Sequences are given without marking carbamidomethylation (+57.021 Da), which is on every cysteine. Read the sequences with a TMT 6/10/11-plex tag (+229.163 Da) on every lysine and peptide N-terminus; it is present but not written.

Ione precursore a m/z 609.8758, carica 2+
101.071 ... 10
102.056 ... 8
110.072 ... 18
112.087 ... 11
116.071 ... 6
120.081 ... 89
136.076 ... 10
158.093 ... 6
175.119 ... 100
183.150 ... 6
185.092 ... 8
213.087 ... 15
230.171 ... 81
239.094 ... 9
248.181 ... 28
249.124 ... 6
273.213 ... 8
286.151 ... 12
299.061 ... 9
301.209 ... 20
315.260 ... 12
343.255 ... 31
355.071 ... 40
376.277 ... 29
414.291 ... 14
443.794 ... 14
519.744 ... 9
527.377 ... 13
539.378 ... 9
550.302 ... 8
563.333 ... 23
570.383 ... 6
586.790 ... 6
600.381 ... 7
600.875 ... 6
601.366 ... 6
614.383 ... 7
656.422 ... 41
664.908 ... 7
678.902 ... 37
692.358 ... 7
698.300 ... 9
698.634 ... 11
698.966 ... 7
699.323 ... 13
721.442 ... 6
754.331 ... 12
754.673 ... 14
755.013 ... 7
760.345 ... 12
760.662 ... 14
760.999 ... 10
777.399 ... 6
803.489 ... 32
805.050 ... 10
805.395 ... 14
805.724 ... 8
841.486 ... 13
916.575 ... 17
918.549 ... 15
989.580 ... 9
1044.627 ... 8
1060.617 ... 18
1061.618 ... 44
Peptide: ALLEFLQR
Estimated probability: 99%
Molecular formula: C54[13C]4H96N13[15N]O14; Calculated mass: 1217.7335 Da; Intensity explained: 47%; Bonds covered: 7 of 7; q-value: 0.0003; Organism: Rattus norvegicus
Annotated peaks:
- y1, 175.119
- y4, 563.333
- y7, 918.549
- b1, 301.209
- b2, 414.291
- b3, 527.377
- b4, 656.422
- b5, 803.489
- b6, 916.575
- b7, 1044.627
- y1-NH3, 158.093
- y2-NH3, 286.151
- a1, 273.213
- precursor-H2O 2+, 600.875
- precursor-NH3 2+, 601.366
- imm Q, 101.071
- imm E, 102.056
- imm R-NH3, 112.087
- imm F, 120.081
- intact tag, 230.171

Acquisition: Derived from Rattus norvegicus. Conditions of this sample: material: adenohypophysis; multiplexed conditions: negative control and GnRH (gonadorelin) treated. The peptides come from proteins digested with trypsin. Tandem mass spectra were obtained on Q Exactive HF by means of HCD fragmentation.